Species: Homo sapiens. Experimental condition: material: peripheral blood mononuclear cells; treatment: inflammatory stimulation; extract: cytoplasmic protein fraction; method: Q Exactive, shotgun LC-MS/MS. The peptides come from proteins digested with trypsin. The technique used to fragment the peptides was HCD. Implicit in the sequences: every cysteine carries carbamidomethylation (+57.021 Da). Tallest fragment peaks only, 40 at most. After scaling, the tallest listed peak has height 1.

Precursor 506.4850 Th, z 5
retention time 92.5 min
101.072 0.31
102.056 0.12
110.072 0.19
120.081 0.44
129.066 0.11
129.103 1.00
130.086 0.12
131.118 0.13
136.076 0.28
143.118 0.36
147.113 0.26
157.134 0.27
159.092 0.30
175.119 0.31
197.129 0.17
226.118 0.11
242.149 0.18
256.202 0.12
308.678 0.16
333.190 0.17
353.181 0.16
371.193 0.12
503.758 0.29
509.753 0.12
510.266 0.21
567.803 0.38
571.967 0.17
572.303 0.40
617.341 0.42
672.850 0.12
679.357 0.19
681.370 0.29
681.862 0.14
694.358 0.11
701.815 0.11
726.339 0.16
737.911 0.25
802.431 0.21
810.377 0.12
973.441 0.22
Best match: KKVEAQLQELQVKFNEGERVR
Confidence: high
Modifications: none | Molecular formula: C110H186N34O34 | Mass error: +0.6 ppm | From protein: Myosin-9 (MYH9, P35579) | Position in protein: 1248-1268 | Neutral mass: 2527.389 Da | Order not fixed by the main ion series: V3-Q8, F14-E16, G17-V20
Fragment assignments:
101.072 0.31 (Q immonium)
102.056 0.12 (E immonium)
110.072 0.19 (none)
120.081 0.44 (F immonium)
129.066 0.11 (none)
129.103 1.00 (b2²⁺)
130.086 0.12 (none)
131.118 0.13 (none)
136.076 0.28 (none)
143.118 0.36 (none)
147.113 0.26 (none)
157.134 0.27 (none)
159.092 0.30 (none)
175.119 0.31 (y1)
197.129 0.17 (none)
226.118 0.11 (none)
242.149 0.18 (internal-QL)
256.202 0.12 (none)
308.678 0.16 (y5²⁺)
333.190 0.17 (none)
353.181 0.16 (internal-LQE-H2O)
371.193 0.12 (internal-LQE)
503.758 0.29 (y8²⁺)
509.753 0.12 (none)
510.266 0.21 (none)
567.803 0.38 (y9²⁺)
571.967 0.17 (none)
572.303 0.40 (none)
617.341 0.42 (y10²⁺)
672.850 0.12 (y11-NH3²⁺)
679.357 0.19 (none)
681.370 0.29 (y11²⁺)
681.862 0.14 (none)
694.358 0.11 (none)
701.815 0.11 (none)
726.339 0.16 (none)
737.911 0.25 (y12²⁺)
802.431 0.21 (y13²⁺)
810.377 0.12 (none)
973.441 0.22 (none)